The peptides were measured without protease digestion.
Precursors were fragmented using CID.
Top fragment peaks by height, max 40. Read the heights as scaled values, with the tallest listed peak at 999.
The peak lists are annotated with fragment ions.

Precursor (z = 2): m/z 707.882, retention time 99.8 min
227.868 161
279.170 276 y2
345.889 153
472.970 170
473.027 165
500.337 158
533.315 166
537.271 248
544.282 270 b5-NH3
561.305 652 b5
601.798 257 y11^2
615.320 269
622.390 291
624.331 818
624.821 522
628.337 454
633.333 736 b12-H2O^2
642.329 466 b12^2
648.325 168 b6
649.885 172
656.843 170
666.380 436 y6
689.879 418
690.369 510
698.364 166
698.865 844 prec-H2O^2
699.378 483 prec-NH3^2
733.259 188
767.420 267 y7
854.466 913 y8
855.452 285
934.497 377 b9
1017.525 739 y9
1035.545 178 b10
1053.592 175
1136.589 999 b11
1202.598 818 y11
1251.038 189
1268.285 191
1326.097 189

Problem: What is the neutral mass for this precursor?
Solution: It is 1413.749 Da, since (m/z − 1.00728) × 2 gives that value.

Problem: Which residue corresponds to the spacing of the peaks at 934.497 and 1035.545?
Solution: The peaks are 101.048 apart, matching threonine (T) with residue mass 101.048.

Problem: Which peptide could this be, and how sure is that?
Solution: LVGQYSTGKTTFI - 99%

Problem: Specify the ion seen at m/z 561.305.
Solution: Identity of m/z 561.305: b5 - the first 5 residues (LVGQY), charge 1+.

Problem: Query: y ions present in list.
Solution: y2, y6, y7, y8, y9 and y11.

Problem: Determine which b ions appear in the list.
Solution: b5, b6, b9, b10, b11 and b12.